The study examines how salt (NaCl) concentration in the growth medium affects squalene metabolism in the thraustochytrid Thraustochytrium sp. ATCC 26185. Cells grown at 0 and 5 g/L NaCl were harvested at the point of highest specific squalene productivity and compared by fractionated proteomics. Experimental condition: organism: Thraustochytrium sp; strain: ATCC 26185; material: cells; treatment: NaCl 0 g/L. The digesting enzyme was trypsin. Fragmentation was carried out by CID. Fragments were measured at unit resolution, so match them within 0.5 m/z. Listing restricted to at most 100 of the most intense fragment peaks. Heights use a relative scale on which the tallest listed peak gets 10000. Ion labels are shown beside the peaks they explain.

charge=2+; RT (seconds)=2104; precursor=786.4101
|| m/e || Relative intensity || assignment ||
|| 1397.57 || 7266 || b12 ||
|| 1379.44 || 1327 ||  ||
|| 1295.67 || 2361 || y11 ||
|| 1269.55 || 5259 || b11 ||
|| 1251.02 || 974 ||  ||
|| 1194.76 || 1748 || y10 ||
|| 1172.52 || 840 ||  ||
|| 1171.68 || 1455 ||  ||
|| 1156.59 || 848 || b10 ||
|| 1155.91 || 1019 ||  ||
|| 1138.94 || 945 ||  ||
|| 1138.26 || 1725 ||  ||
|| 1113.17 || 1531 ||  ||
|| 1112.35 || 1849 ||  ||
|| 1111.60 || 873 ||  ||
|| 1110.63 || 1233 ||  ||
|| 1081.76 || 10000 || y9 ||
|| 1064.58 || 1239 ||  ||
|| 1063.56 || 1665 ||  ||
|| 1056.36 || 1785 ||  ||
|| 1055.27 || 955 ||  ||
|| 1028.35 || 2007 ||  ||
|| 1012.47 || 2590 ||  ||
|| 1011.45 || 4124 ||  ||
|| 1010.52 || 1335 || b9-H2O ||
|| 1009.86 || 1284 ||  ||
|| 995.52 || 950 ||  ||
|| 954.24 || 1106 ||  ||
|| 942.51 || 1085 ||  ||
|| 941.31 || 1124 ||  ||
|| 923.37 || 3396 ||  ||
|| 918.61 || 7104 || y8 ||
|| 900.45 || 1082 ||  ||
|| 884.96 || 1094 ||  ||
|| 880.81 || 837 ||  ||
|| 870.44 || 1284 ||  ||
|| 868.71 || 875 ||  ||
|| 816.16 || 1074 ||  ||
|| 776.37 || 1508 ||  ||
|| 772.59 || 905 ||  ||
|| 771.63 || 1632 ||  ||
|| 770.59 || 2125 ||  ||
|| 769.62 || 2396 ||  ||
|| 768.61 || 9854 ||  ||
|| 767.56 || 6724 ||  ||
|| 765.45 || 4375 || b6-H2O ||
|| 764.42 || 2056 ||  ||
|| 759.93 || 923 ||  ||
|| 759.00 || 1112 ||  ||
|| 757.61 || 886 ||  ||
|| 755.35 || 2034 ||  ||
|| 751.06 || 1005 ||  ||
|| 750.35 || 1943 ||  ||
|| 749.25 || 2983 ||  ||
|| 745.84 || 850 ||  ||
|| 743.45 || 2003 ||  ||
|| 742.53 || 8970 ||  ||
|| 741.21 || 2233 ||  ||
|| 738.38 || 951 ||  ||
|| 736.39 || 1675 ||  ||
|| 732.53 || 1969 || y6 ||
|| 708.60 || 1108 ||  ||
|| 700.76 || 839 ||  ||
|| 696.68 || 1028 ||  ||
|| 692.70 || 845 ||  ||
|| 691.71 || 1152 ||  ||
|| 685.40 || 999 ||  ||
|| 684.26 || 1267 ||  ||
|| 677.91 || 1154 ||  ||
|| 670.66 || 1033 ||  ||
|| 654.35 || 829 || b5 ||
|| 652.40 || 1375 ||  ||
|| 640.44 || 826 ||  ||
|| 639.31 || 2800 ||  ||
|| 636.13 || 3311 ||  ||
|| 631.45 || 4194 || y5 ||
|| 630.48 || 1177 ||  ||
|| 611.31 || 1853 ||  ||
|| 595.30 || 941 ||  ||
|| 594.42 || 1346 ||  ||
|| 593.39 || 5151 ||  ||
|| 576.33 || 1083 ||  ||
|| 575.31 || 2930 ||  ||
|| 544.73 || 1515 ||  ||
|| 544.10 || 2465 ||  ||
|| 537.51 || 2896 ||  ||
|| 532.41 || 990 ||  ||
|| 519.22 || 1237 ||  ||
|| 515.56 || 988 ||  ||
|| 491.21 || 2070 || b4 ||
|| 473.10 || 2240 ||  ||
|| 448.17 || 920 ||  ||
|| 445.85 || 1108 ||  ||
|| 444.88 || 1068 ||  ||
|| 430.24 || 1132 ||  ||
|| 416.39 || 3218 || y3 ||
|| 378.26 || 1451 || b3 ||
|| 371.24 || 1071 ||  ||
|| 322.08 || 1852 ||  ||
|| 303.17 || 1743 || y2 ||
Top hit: IYTIYEGTSQIQR (99%)
Modified residues: none
Elemental formula: C70H110N18O23
Calculated mass: 1570.7991 Da
Error: +4.1 ppm
Bonds covered: 9 of 12